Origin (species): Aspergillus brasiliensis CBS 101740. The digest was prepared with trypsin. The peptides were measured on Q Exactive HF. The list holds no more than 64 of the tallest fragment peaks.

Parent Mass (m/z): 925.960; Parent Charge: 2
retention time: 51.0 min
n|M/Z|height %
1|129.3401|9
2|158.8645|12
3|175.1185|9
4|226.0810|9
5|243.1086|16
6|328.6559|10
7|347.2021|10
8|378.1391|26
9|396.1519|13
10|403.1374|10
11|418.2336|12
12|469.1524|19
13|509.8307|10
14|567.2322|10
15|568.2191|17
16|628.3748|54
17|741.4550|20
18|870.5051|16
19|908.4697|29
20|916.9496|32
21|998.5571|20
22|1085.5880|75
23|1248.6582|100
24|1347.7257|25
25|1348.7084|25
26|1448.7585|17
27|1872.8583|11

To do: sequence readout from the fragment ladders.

With m/z 925.960 and charge 2+, the precursor has a neutral mass of 1849.905 Da.

y ladder as read from the C-terminus, with water plus a proton (19.018) as the base:
y1 175.1185: +156.1007 = R
y3 347.2021: +172.0836 = perhaps A + T (order unknown)
y4 418.2336: +71.0315 = A
y6 628.3748: +210.1412 = perhaps L/I + P (order unknown)
y7 741.4550: +113.0802 = L/I
y8 870.5051: +129.0501 = E
y9 998.5571: +128.0520 = Q
y10 1085.5880: +87.0309 = S
y11 1248.6582: +163.0702 = Y
y12 1347.7257: +99.0675 = V
y13 1448.7585: +101.0328 = T
Remaining mass between the last y ion and MH+: 402.15 = residues left unassigned

The b ions, taken from the N-terminus, build up from a proton (1.007):
b2 243.1086: +242.1013 = perhaps N + Q (order unknown)
b3 403.1374: +160.0288 = C(+57.02)

These steps get as far as [242.1013]C[Carbamidomethyl]TVYSQEL[210.1412]A[172.0836]R, leaving the gaps open. Leu and Ile weigh the same, so both are written L.

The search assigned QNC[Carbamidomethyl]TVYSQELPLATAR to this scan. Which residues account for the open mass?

242.1013: QN, 242.102 by calculation
210.1412: PL, 210.137 by calculation
172.0836: TA, 172.085 by calculation
Its calculated mass is 1849.899 Da, and the precursor gives 1849.905.

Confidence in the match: near certain
Ions assigned:
  175.1185 y1
  226.0810 b2-NH3
  243.1086 b2
  347.2021 y3
  403.1374 b3
  418.2336 y4
  628.3748 y6
  741.4550 y7
  870.5051 y8
  916.9496 p-H2O²⁺
  998.5571 y9
  1085.5880 y10
  1248.6582 y11
  1347.7257 y12
  1448.7585 y13